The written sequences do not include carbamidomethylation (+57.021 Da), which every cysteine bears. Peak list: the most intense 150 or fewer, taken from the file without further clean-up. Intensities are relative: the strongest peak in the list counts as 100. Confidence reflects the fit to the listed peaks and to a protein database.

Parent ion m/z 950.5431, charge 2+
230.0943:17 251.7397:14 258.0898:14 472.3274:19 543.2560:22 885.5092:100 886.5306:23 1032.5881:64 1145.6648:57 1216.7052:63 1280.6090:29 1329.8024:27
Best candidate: VLPCTLALFGALGDLALR - 90%
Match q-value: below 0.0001
Protein match: Glucose-6-phosphate 1-dehydrogenase (zwf, O68282)
Taxon: Pseudomonas aeruginosa
Identified fragments:
- 472.3274: y4
- 885.5092: y9
- 1032.5881: y10
- 1145.6648: y11
- 1216.7052: y12
- 1329.8024: y13
- 230.0943: int. PC-CO
- 258.0898: int. PC

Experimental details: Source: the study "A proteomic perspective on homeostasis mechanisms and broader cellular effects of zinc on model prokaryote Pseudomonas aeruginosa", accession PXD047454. The sample comes from Pseudomonas aeruginosa PAO1. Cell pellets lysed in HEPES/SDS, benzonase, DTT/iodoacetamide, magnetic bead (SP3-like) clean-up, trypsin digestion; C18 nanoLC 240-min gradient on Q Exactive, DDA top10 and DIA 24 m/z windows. Sample details: material: cells; medium: M9 minimal medium; time: 16 h (mid-log phase). The protease here was trypsin. Tandem mass spectra were obtained on Q Exactive.